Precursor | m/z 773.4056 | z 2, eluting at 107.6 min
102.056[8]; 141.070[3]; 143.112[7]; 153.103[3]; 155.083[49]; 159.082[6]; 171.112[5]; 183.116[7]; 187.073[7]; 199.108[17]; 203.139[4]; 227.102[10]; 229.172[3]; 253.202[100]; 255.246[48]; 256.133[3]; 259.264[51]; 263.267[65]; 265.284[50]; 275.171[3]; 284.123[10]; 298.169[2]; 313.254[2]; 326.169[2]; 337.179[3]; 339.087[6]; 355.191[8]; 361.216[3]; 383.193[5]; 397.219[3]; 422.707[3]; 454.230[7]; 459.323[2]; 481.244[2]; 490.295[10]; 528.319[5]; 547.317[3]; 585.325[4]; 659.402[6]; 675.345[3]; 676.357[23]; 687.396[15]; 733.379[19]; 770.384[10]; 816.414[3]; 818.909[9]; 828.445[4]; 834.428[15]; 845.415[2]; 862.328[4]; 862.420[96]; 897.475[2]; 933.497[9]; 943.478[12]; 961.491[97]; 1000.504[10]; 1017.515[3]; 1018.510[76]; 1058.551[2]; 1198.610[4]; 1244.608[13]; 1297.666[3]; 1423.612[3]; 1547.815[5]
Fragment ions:
961.49  b7
862.42  b6
1018.51  b8
676.36  b4
733.38  b5
834.43  a6
1244.61  b10
943.48  b7-H2O
490.30  b2
1000.50  b8-H2O
284.12  internal GPE
933.50  a7
102.06  immonium E
383.19  internal EVGP
585.33  y6
203.14  y2
547.32  b3
326.17  internal PEV
Ranking:
* (+304.21)-GQGEGEVGPEVAL	99%
Molecular formula: C60[13C]7H109N15[15N]2O24
Matched intensity: 43%
Residues whose order the peaks leave open: G1-Q2, P9-E10, A12-L13

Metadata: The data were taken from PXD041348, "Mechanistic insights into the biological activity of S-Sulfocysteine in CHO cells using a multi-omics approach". The origin of the sample is Cricetulus griseus. Sample conditions: run type: fraction series; strain: CHO-K1 GS; material: cells; extract: tryptic peptides, high pH reversed-phase fraction; fraction: fraction 1. Digestion protease: trypsin. Instrument | timsTOF Pro.